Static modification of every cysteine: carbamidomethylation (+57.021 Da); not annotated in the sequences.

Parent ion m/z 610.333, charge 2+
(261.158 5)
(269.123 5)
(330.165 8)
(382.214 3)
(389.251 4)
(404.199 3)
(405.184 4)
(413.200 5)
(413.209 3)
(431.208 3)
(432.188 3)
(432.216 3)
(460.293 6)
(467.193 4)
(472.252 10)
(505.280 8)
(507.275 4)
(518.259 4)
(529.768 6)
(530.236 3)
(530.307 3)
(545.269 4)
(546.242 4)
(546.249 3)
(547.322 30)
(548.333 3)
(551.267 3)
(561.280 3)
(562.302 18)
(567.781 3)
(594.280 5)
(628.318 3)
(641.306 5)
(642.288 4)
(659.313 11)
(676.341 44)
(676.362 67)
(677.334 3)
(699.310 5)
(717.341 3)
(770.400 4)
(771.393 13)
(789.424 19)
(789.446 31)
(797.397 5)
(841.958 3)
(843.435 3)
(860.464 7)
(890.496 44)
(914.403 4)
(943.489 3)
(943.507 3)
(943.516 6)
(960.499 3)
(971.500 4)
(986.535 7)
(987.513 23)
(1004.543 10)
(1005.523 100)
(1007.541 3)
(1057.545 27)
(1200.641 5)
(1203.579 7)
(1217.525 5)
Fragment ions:
y3	389.251
y4	460.293
y5	547.322
y6	676.362
y7	789.446
y8	890.496
y9	1005.523
b3	330.165
y9-18	987.513
b4-18	413.200
Assignment: TIN[+0.9840]TLESATLR [confident, 98%]
Chemical formula: C51H90N14O20; Backbone bonds with an ion: 7 of 10; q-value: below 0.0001; Measured neutral mass: 1218.651 Da

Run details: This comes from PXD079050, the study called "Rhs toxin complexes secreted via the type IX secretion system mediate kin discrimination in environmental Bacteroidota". In terms of species, the sample is from Chryseobacterium nematophagum. Recorded for this sample: material: culture supernatant (secreted proteins); genotype: wild type; time: overnight culture; extract: TCA precipitation. Proteins were subjected to digestion with trypsin. The data come from timsTOF HT.